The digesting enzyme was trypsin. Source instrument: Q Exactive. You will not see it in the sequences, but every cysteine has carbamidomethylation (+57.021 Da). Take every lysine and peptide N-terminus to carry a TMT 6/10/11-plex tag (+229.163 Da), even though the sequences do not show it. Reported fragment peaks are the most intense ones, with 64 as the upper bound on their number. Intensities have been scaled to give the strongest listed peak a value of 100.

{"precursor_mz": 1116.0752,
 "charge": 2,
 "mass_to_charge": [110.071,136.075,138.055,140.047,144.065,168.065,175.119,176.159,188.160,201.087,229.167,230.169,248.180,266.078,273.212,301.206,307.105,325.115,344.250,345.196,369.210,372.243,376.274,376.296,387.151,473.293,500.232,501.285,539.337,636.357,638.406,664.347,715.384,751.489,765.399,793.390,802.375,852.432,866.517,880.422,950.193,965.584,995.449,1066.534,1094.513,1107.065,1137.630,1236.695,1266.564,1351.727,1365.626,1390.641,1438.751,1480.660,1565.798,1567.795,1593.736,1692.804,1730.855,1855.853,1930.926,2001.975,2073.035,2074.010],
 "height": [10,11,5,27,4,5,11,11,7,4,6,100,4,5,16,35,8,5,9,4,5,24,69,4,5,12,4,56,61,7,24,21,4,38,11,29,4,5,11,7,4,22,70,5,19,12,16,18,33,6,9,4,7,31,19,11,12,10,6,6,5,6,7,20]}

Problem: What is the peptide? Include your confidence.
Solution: {"AAEYESDVGDVDLVYK": 0.99}

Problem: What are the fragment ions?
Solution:
y1 +K: 376.274
y2 +Y: 539.337
y3 +V: 638.406
y4 +L: 751.489
y5 +D: 866.517
y6 +V: 965.584
y8 +GD: 1137.630
y9 +V: 1236.695
y10 +D: 1351.727
y11 +S: 1438.751
y12 +E: 1567.795
y13 +Y: 1730.855
y15 +AE: 1930.926
b1 +A: 301.206
b2 +A: 372.243
b3 +E: 501.285
b4 +Y: 664.347
b5 +E: 793.390
b6 +S: 880.422
b7 +D: 995.449
b8 +V: 1094.513
b10 +GD: 1266.564
b11 +V: 1365.626
b12 +D: 1480.660
b13 +L: 1593.736
b14 +V: 1692.804
a1: 273.212
a2: 344.250
a3: 473.293
a4: 636.357
a5: 765.399
a6: 852.432
p-H2O 2+: 1107.065
internal AE: 201.087
internal DVGD: 387.151
imm(Y): 136.075
cleaved tag: 230.169

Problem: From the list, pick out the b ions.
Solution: b1, b2, b3, b4, b5, b6, b7, b8, b10, b11, b12, b13 and b14.